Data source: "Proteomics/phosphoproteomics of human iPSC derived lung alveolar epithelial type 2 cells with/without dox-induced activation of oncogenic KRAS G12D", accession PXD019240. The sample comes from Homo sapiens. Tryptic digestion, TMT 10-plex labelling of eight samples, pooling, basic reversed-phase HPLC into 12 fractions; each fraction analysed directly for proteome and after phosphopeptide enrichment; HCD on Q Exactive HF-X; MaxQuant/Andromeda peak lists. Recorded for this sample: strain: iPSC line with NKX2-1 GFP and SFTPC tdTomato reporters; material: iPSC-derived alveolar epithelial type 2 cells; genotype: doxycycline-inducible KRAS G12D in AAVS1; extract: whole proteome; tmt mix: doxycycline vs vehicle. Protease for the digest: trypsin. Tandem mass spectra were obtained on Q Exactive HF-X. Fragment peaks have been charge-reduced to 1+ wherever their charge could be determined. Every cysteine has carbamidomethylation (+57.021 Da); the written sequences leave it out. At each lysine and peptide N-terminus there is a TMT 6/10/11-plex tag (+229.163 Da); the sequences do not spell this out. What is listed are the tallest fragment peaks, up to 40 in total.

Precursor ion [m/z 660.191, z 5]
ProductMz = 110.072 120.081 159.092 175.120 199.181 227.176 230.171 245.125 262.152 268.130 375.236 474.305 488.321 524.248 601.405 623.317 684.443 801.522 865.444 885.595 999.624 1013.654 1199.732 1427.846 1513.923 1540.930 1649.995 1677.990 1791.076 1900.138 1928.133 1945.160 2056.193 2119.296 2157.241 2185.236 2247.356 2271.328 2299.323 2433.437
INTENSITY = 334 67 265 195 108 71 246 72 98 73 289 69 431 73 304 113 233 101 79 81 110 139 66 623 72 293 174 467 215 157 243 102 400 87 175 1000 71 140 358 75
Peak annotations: 175.12 -> y1; 262.15 -> y2; 375.24 -> y3; 488.32 -> y4; 601.41 -> y5; 801.52 -> y7; 999.62 -> y9; 885.60 -> b4; 1013.65 -> b5; 1199.73 -> b6; 1427.85 -> b8; 1540.93 -> b9; 1677.99 -> b10; 1791.08 -> b11; 1928.13 -> b12; 2056.19 -> b13; 2185.24 -> b14; 245.13 -> y2-NH3; 1650.00 -> a10; 1900.14 -> a12; 2157.24 -> a14; 199.18 -> int(LL-CO); 227.18 -> int(LL); 110.07 -> Imm-H; 159.09 -> Imm-W; 230.17 -> whole tag
Peptide matches:
1) GQLKQWLDLHLHQEIPTSLLILSR (very strong)
Mods: only the fixed ones
Elemental formula: C146[13C]8H252N38[15N]2O39
Intensity explained: 81%
Bonds covered: 17 of 23
Protein's organism: Homo sapiens